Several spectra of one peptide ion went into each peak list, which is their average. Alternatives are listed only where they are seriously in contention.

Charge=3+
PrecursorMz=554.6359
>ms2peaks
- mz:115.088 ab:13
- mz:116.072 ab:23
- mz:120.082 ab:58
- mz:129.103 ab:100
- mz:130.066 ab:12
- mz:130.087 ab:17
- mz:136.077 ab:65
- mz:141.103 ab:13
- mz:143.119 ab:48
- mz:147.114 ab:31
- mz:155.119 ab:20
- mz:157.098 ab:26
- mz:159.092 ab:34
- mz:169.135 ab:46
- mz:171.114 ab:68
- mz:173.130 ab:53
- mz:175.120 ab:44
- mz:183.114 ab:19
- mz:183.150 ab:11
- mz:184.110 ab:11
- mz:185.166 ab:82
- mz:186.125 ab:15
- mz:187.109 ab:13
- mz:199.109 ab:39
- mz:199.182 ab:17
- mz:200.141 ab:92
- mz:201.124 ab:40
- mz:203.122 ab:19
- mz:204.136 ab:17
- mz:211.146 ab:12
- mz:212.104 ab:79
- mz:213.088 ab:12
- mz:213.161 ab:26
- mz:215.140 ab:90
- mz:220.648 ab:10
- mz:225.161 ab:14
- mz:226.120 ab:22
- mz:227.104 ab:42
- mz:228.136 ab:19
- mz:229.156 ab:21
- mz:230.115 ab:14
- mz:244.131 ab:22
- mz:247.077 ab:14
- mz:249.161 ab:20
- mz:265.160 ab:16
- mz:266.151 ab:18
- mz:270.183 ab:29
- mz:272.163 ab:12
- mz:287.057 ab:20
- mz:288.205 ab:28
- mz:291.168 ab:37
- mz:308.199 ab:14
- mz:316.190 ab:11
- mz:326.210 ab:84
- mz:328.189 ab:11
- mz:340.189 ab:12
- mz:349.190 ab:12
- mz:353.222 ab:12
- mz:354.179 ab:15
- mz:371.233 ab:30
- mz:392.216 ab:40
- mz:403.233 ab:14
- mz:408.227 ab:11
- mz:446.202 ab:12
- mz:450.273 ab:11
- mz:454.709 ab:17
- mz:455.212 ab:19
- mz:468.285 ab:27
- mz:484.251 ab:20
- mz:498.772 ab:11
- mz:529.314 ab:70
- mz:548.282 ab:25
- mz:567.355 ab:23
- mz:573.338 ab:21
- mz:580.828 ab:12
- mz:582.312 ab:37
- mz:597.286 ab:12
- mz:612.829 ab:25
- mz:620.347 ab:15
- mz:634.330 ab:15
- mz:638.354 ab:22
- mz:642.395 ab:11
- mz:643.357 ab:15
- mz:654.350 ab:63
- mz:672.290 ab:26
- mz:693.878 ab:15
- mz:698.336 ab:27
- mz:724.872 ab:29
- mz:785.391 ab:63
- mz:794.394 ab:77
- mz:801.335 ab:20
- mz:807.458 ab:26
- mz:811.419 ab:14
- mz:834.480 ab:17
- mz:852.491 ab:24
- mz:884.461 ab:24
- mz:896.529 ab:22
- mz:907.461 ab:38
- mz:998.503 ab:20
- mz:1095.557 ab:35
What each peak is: y1 (147.114), y2 (204.136), y3 (291.168), y4 (392.216), y6 (654.350), y7 (785.391), y8 (884.461), y9 (998.503), y10 (1095.557), y10^2 (548.282), b2 (171.114), b3 (270.183), b4 (371.233), b5 (468.285), b6 (567.355), y1-H2O (129.103), y1-NH3 (130.087), y2-H2O (186.125), y2-NH3 (187.109), b4-H2O (353.222), b5-H2O (450.273), a2 (143.119), internal AVT (272.163), internal PVPN (408.227), immonium Y (136.077)
Candidates:
1. VAVTPVPNVMVYTSGK | high, 99%
Modifications: none | Formula: C75H124N18O22S | Share of listed intensity explained: 29% | Bond coverage: 13 of 15 | Source protein: 4-alpha-glucanotransferase (malQ, P15977)

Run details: Sampled organism(s): Escherichia coli. Acquired with HCD fragmentation.